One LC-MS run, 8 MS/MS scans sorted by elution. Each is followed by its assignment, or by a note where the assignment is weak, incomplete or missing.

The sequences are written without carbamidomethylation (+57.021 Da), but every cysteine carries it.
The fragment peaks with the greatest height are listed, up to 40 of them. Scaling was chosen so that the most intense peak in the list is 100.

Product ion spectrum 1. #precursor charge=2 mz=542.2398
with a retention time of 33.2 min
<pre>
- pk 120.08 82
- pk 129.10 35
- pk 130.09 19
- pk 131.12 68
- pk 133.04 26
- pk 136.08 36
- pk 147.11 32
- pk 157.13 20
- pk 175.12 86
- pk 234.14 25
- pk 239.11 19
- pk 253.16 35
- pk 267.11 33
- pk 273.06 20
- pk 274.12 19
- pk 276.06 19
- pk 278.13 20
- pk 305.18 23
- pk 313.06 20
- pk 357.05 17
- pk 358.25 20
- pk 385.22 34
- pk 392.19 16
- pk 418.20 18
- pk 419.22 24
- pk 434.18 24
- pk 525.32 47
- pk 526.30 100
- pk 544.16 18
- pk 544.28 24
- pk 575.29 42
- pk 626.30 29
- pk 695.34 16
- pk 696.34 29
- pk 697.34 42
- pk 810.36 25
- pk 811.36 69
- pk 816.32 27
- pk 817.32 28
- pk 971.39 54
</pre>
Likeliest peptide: ICDFENASK 0.99
Labelled peaks: 147.11 y1, 234.14 y2, 305.18 y3, 419.22 y4, 695.34 y6, 810.36 y7, 274.12 b2, 129.10 y1-H2O, 130.09 y1-NH3, 120.08 imm F, 133.04 imm C(cam)

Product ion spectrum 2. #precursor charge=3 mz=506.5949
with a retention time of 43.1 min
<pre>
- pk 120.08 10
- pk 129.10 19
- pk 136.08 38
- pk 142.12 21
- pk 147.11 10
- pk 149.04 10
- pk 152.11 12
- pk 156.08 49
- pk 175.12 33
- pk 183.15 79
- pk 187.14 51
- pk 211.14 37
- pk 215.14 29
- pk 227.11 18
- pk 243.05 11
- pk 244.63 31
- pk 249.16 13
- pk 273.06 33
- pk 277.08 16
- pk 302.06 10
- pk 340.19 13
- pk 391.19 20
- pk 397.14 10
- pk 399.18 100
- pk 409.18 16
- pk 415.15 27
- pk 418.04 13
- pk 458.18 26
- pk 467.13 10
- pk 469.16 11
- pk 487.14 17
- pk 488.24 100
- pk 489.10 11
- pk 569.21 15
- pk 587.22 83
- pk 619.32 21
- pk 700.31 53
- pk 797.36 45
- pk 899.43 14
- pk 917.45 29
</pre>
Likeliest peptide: AAEHPLPGSGLPTDR 0.90
Labelled peaks: 175.12 y1, 391.19 y3, 488.24 y4, 244.63 y4 2+, 409.18 b4, 619.32 b6, 917.45 b10, 899.43 b10-H2O

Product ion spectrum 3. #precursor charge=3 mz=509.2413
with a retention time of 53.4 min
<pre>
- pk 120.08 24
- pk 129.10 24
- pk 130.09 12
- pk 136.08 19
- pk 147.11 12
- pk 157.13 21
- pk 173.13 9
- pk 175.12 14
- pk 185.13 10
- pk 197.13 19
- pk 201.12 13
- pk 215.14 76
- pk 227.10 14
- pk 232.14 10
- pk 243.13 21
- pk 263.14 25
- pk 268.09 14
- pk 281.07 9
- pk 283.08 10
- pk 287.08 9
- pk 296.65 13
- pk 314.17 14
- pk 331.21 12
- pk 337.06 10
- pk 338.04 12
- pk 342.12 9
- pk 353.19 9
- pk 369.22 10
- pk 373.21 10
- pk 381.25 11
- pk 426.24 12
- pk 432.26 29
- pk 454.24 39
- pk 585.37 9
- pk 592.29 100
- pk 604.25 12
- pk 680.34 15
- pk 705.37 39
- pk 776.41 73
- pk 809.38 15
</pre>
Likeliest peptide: ERPAPEELM(ox)GHPF 0.80
Labelled peaks: 263.14 y2, 604.25 y5, 454.24 b4, 680.34 b6, 809.38 b7, 426.24 a4, 120.08 imm F

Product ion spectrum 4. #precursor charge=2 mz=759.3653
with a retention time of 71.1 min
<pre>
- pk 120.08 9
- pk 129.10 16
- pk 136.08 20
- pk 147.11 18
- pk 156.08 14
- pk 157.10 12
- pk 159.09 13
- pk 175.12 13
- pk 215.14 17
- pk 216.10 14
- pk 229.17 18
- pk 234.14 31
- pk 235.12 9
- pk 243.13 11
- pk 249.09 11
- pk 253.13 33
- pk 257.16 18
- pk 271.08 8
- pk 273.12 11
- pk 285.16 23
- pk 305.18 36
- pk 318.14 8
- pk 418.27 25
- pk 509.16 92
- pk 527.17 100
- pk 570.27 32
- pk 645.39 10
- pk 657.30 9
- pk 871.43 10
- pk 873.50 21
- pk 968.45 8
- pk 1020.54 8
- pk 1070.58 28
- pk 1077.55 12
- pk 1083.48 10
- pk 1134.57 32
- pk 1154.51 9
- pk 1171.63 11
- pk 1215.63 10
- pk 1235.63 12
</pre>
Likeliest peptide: IESPGYLTSPGYPH 0.90
Labelled peaks: 156.08 y1, 253.13 y2, 570.27 y5, 657.30 y6, 871.43 y8, 243.13 b2, 235.12 y2-H2O, 215.14 a2, 136.08 imm Y

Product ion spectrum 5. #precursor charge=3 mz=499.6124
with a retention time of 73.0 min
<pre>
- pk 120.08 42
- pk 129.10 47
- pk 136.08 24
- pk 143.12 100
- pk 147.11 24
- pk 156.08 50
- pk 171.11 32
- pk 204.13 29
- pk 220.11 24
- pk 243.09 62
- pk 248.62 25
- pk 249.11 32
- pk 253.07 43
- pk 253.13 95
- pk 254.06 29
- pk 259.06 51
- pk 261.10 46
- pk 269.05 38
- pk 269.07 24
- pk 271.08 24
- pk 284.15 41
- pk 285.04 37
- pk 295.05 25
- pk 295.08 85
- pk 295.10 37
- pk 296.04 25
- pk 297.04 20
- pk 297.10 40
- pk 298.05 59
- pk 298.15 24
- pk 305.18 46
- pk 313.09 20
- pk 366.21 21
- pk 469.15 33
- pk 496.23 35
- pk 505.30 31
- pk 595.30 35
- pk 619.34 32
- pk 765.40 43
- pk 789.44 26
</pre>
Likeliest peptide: PGFHGVLGINSITGK 0.99
Labelled peaks: 147.11 y1, 204.13 y2, 305.18 y3, 505.30 y5, 619.34 y6, 789.44 y8, 220.11 b4 2+, 496.23 b5, 248.62 b5 2+, 595.30 b6, 298.15 b6 2+, 765.40 b8, 129.10 y1-H2O, 120.08 imm F

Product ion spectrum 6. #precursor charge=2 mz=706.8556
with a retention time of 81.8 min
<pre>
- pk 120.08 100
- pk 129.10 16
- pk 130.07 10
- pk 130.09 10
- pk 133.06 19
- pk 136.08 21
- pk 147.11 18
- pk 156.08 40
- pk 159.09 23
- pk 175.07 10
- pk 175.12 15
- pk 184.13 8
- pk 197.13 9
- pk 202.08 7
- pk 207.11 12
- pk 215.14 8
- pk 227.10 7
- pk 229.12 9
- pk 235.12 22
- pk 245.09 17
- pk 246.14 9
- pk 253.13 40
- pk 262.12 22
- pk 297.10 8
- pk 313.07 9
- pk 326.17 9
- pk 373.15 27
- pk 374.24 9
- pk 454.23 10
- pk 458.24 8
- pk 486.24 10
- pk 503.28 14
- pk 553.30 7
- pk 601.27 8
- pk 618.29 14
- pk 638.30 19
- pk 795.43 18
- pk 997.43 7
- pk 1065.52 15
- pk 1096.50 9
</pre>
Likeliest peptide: VAGPEVLEPM(ox)QLN 0.90
Labelled peaks: 133.06 y1, 246.14 y2, 618.29 y5, 454.23 b5, 553.30 b6, 795.43 b8, 229.12 y2-NH3, 601.27 y5-NH3

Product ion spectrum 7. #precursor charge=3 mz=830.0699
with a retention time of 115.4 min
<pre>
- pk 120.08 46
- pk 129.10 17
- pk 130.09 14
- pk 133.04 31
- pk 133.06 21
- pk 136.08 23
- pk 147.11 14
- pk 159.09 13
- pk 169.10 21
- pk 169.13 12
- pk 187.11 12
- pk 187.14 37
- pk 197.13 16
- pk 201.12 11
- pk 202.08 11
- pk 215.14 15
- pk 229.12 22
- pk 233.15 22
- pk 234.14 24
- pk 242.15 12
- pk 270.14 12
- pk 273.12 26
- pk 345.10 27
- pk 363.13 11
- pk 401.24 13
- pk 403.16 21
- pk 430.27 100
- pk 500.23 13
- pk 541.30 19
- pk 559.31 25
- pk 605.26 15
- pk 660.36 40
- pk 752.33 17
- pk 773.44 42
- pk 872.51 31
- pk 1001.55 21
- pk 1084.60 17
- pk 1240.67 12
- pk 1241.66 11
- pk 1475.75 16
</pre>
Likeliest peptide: TTCLEFFSNATDVEVLTEPVSK as its M+1 isotope 0.98
Labelled peaks: 147.11 y1, 234.14 y2, 430.27 y4, 559.31 y5, 660.36 y6, 773.44 y7, 872.51 y8, 1001.55 y9, 363.13 b3, 605.26 b5, 752.33 b6, 129.10 y1-H2O, 130.09 y1-NH3, 541.30 y5-H2O, 169.10 VS-H2O internal, 169.13 PV-CO internal, 187.11 VS internal, 187.14 LT-CO internal, 197.13 PV internal, 201.12 VE-CO internal, 202.08 SN internal, 215.14 LT internal, 229.12 VE internal, 403.16 CLE internal, 120.08 imm F, 133.04 imm C(cam)

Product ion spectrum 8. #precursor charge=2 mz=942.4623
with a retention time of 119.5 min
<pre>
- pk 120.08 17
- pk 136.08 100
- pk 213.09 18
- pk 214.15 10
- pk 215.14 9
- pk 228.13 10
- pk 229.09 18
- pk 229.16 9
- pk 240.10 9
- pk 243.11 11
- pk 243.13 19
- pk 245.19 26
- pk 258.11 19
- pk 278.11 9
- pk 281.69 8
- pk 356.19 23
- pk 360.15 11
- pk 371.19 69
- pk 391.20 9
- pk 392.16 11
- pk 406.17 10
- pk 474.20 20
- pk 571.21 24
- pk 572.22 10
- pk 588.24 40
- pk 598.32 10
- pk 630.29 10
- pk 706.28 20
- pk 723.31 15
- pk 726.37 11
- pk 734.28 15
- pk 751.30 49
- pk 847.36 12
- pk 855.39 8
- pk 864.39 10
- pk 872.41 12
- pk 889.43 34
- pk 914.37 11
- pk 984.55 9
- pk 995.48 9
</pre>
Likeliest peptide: LEQLNQYPDFNNYLI 0.85
Labelled peaks: 245.19 y2, 995.48 y8, 243.13 b2, 371.19 b3, 598.32 b5, 726.37 b6, 889.43 b7, 872.41 b7-NH3, 215.14 a2, 213.09 PD internal, 228.13 LN internal, 229.09 NN internal, 240.10 EQ-H2O internal, 243.11 NQ internal, 258.11 EQ internal, 278.11 NY internal, 356.19 QLN internal, 360.15 PDF internal, 391.20 NYL internal, 392.16 NNY internal, 406.17 NQY internal, 474.20 PDFN internal, 588.24 PDFNN internal, 751.30 PDFNNY internal, 120.08 imm F, 136.08 imm Y

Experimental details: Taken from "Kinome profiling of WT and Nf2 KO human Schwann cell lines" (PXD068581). Sampled organism(s): Homo sapiens. Sample conditions: strain: hTERT ipn02.3 2lambda Schwann cell line; material: cultured Schwann cells; genotype: NF2 knockout; clone: NF2 knockout clone 3; medium: DMEM with 10% fetal bovine serum; extract: multiplexed kinase inhibitor bead (MIB) enrichment. The sample was digested using trypsin. Data were collected with HCD fragmentation on Q Exactive HF.